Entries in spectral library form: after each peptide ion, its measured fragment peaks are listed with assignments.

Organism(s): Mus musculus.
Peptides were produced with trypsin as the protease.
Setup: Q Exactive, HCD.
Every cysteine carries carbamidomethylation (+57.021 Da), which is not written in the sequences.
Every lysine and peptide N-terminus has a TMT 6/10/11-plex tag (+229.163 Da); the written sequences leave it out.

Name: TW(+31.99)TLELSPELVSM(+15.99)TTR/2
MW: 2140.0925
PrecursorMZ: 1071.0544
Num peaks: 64
115.507 41
116.071 41
120.081 44
136.076 54
158.093 117 y(1)-NH3
173.150 67
175.119 275 y(1)
175.156 43
176.160 77
185.092 76
186.153 44
188.160 97
199.108 63
227.103 179
230.170 683 tag ion
259.140 110 y(2)-NH3
276.167 164 y(2)
287.192 70
303.223 115 a(1)
314.134 44 internal SPE
331.218 143 b(1)
340.187 125 internal PEL
348.245 372
376.276 99
377.215 68 y(3)
385.183 80
427.219 49 internal ELSP
434.236 173
460.251 49 y(4)-CH4SO
521.293 102 a(2)
547.285 110 y(5)-CH4SO
549.288 242 b(2)
606.308 43
622.340 173 a(3)
632.323 56 b(3)-H2O
646.352 46 y(6)-CH4SO
650.335 273 b(3)
708.913 57
735.423 126 a(4)
759.436 125 y(7)-CH4SO
763.420 198 b(4)
864.465 105 a(5)
892.462 555 b(5)
985.532 196 y(9)-CH4SO
1005.547 209 b(6)
1017.043 66
1017.544 138
1030.050 83
1030.549 128
1039.055 449 p-CH4SO++
1039.556 999 p-CH4SO++ M+1
1064.575 46
1092.578 235 b(7)
1185.650 127 y(11)-CH4SO
1314.683 70 y(12)-CH4SO
1315.685 71 y(12)-CH4SO M+1
1318.676 61 b(9)
1427.779 52 y(13)-CH4SO
1428.773 66 y(13)-CH4SO M+1
1528.813 46
1729.862 52
1730.872 83
1919.970 40
1920.979 70
ID confidence: 90%